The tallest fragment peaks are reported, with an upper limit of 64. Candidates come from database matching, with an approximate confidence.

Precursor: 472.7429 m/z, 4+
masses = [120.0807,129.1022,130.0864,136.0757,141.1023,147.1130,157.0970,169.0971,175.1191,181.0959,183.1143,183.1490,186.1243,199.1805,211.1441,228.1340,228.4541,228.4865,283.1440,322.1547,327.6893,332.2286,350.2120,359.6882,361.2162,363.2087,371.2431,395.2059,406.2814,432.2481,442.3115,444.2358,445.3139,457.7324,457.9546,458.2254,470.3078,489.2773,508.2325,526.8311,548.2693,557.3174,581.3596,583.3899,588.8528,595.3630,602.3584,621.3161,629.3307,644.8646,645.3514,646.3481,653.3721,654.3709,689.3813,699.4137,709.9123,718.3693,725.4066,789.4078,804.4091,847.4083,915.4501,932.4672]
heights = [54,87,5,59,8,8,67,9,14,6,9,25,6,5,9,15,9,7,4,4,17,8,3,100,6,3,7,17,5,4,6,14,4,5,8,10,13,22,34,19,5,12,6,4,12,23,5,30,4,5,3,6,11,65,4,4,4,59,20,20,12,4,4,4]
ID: KFLQEFYQDDELGKK
Confidence: very high
Elemental formula: C87H130N20O27
Precursor error: +0.6 ppm
Share of listed intensity explained: 27%
Bonds covered: 7 of 14
Source protein: DNA replication licensing factor MCM7 (MCM7, P33993)
Taxon: Homo sapiens
Stretches of unproven order: K1-F6, D10-E11, G13-K14
Assignments:
129.1022  y1-H2O
136.0757  immonium Y
120.0807  immonium F
804.4091  y7
458.2254  y8-NH3²⁺
332.2286  y3
147.1130  y1
371.2431  b3-H2O
186.1243  b3-H2O²⁺
130.0864  y1-NH3
457.7324  y8-H2O²⁺
548.2693  y9²⁺
445.3139  y4
932.4672  y8
689.3813  y6
629.3307  b5-NH3

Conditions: The sample originates from Homo sapiens. Recorded for this sample: strain: HEK-293T; material: nuclear extract; extract: mNeonGreen-Trap immunoprecipitation. The peptides come from proteins digested with trypsin. Instrument: Orbitrap Exploris 480; fragmentation: HCD.